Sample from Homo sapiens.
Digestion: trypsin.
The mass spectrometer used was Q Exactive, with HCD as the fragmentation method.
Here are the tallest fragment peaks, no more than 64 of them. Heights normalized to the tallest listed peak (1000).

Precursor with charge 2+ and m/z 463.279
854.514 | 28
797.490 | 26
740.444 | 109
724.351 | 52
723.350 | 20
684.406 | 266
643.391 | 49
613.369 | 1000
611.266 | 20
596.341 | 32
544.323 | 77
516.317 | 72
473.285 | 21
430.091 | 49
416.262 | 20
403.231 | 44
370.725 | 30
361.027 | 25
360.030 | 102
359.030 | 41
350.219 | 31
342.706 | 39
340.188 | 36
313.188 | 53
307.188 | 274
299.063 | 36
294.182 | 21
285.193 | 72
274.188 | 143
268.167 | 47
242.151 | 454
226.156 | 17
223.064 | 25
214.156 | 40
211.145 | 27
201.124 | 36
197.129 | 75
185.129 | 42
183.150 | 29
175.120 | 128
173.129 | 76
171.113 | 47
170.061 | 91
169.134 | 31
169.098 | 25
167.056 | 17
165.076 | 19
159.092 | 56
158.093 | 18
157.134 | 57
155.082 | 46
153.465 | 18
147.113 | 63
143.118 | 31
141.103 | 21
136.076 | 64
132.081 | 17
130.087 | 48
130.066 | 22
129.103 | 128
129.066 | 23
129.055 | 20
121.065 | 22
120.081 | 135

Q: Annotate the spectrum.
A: 175.120 y1, 274.188 y2, 403.231 y3, 516.317 y4, 613.369 y5, 307.188 y5++, 684.406 y6, 342.706 y6++, 797.490 y7, 854.514 y8, 129.066 b2, 242.151 b3, 313.188 b4, 158.093 y1-NH3, 596.341 y5-NH3, 214.156 a3, 285.193 a4, 141.103 int. AP-CO, 143.118 int. GL-CO, 157.134 int. LA-CO, 169.098 int. AP, 171.113 int. GL, 183.150 int. PL-CO, 185.129 int. LA, 211.145 int. PL, 340.188 int. PLE

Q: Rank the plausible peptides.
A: AGLAPLEVR, high, 99%

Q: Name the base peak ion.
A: m/z 613.369 corresponds to y5, i.e. the last 5 residues (PLEVR), charge 1+.

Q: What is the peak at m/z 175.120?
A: The ion y1 gives the peak at m/z 175.120; it corresponds to the last residue (R), charge 1+.

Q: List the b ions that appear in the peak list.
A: b2, b3 and b4.

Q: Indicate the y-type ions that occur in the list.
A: y1, y2, y3, y4, y5, y6, y7 and y8.